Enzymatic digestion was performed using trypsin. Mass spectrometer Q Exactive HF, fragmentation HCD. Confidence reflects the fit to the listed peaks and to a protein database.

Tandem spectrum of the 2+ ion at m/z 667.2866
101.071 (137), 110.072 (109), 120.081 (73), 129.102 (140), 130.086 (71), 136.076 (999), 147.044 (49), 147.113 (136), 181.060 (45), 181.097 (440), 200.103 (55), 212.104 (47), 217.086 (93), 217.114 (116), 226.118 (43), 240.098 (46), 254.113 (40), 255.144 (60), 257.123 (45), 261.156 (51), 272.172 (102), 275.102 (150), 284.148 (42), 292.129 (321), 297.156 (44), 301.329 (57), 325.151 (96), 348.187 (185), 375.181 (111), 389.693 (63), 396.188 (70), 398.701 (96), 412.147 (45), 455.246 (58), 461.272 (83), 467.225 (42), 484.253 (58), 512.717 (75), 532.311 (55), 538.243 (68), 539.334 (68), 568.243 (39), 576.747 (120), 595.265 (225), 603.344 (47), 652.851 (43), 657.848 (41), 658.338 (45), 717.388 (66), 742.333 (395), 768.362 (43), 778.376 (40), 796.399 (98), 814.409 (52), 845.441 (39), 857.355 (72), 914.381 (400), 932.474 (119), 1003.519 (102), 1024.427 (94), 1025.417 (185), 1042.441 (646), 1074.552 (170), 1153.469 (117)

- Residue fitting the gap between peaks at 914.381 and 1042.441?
  Here the gap is 128.060, a match for glutamine (Q) with its residue mass of 128.059.

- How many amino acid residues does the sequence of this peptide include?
  11 residues.

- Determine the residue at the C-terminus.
  It is arginine (R).

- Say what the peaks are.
  272.17: y2
375.18: y3
538.24: y4
595.27: y5
742.33: y6
857.36: y7
914.38: y8
1042.44: y9
292.13: b2
255.14: y2-NH3
1024.43: y9-H2O
1025.42: y9-NH3
512.72: y9-H2O++
1153.47: y10-NH3
576.75: y10-H2O++
275.10: b2-NH3
257.12: QQ internal
101.07: imm(Q)
120.08: imm(F)
136.08: imm(Y)

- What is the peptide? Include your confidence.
    YQQGDFGYCPR - 99%
Probably co-isolated: QAAAAATQTIAASQNAAISNK/3 at m/z 667.68, with y1 147.11, b2 200.10, y2 261.16, y3 348.19, y4 461.27, b6 484.25, y5 532.31, y6 603.34, y7 717.39, b9 814.41, y8 845.44, y9 932.47, y10 1003.52, y11 1074.55